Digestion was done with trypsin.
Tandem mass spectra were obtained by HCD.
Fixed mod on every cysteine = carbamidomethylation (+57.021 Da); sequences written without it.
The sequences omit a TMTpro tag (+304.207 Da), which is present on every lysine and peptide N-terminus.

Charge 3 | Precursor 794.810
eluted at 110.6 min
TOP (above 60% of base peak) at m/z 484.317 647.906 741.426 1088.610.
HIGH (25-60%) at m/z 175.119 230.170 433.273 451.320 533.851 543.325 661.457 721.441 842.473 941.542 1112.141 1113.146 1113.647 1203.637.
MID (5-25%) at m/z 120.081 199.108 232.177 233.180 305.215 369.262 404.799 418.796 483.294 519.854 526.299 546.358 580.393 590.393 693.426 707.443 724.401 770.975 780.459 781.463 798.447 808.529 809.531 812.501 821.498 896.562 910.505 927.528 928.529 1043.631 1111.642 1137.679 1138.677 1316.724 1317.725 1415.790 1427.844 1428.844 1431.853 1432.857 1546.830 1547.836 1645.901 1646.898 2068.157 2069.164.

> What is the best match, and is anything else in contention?
KVMVLDFVTPTPLGTR
Estimated probability: 0.99

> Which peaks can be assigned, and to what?
Imm-F (120.081), y1 (175.119), int(TP) (199.108), whole tag (305.215), b1++ (369.262), b2++ (418.796), b3++ (484.317), y5-NH3 (526.299), b4++ (533.851), y5 (543.325), b5++ (590.393), b6++ (647.906), b7++ (721.441), y7-NH3 (724.401), y7 (741.426), b8++ (770.975), b9-H2O++ (812.501), b9++ (821.498), y8 (842.473), y9 (941.542), y10 (1088.610), y11 (1203.637), y12 (1316.724), y12 isotope (1317.725), y13 (1415.790), y14 (1546.830), y14 isotope (1547.836), y15 (1645.901), y15 isotope (1646.898)
Probably co-isolated: QLFSFPIK/2 at m/z 794.49, with y1 (451.320), b2 (546.358), y3 (661.457), b3 (693.426), b4 (780.459), y4 (808.529), b5 (927.528)